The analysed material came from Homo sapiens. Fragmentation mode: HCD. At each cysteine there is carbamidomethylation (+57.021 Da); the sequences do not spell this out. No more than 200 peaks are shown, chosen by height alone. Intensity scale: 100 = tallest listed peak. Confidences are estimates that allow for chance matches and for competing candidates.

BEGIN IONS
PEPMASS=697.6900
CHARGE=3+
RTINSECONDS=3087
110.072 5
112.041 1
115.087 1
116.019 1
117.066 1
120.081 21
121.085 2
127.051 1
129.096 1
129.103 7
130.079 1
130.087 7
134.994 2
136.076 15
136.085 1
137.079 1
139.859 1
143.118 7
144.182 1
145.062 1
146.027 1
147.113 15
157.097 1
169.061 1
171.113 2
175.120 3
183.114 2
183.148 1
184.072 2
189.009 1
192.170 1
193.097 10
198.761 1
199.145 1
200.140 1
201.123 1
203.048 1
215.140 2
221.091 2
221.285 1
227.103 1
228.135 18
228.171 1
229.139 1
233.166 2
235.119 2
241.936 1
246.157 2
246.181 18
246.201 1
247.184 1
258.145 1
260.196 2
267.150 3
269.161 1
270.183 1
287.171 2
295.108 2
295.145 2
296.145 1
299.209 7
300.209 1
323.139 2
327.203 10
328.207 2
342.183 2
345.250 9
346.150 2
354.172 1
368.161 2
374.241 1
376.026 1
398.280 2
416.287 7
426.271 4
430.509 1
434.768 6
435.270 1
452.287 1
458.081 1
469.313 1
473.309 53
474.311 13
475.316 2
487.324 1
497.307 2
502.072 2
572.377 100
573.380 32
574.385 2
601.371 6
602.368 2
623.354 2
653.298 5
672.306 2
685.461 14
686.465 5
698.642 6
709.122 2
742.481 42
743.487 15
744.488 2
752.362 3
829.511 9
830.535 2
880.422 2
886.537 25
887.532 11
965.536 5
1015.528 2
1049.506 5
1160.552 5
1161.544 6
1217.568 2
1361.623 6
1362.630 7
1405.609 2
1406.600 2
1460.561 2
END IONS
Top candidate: QRM[+15.9949]PLCDKCGSGIVGAVVK
Chance of being right: 99%
Not ruled out: n/a
Error: +2.2 ppm; Cleavages seen: 10 of 18; Species: Homo sapiens; Neutral mass: 2090.048 Da; Order not shown by the fragments: Q1-C9
Peaks accounted for: 117.07 (GS-CO internal), 127.05 (GS-H2O internal), 129.10 (y1-H2O), 130.09 (y1-NH3), 143.12 (GI-CO internal), 145.06 (GS internal), 147.11 (y1), 157.10 (VG internal), 171.11 (GI internal), 199.15 (VV internal), 228.14 (VGA internal), 228.17 (y2-H2O), 229.14 (VGA internal M+1), 246.18 (y2), 247.18 (y2 M+1), 258.15 (SGI internal), 270.18 (GIV internal), 327.20 (GIVG internal), 328.21 (GIVG internal M+1), 345.25 (y3), 398.28 (y4-H2O), 416.29 (y4), 434.77 (y10-H2O^2), 435.27 (y10-H2O^2 M+1), 473.31 (y5), 474.31 (y5 M+1), 475.32 (y5 M+2), 572.38 (y6), 573.38 (y6 M+1), 574.39 (y6 M+2), 685.46 (y7), 686.47 (y7 M+1), 742.48 (y8), 743.49 (y8 M+1), 744.49 (y8 M+2), 829.51 (y9), 886.54 (y10), 887.53 (y10 M+1), 1406.60 (b12)